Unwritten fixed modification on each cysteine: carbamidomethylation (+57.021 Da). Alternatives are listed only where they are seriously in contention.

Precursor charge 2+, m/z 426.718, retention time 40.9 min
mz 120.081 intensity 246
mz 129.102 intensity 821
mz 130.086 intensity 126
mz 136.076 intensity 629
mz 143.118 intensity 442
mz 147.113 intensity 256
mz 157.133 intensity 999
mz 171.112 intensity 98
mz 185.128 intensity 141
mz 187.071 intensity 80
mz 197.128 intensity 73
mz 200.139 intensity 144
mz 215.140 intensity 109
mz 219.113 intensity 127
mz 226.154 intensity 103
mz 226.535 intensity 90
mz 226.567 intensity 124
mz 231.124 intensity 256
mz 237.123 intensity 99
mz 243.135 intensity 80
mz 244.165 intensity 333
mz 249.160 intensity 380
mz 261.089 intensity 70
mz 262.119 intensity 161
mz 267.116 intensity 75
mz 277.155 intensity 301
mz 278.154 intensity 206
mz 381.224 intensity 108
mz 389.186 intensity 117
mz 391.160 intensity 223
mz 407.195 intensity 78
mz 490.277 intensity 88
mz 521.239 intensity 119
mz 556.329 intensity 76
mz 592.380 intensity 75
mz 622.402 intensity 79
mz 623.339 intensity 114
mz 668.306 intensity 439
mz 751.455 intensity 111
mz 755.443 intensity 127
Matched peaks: 157.133 -> a2; 129.102 -> y1-H2O; 668.306 -> y5; 147.113 -> y1; 120.081 -> immonium F; 391.160 -> int FNE; 278.154 -> y2; 185.128 -> b2; 130.086 -> y1-NH3; 521.239 -> y4; 389.186 -> y3-H2O; 407.195 -> y3
Suggested sequence: AIFNEMK
Confidence in the match: 0.99
Alternative assignments: none close
Chemical formula: C38H61N9O11S; Monoisotopic mass: 851.4211 Da; Explained intensity: 45%; Measured neutral mass: 851.421 Da; Order not shown by the fragments: A1-I2

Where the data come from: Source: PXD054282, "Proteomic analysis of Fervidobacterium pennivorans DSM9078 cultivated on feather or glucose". Sample origin: Fervidobacterium pennivorans DSM 9078. Conditions of this sample: strain: DSM 9078; genome: CP003260. Proteins were digested with trypsin. The mass spectrometer was Orbitrap Exploris 480.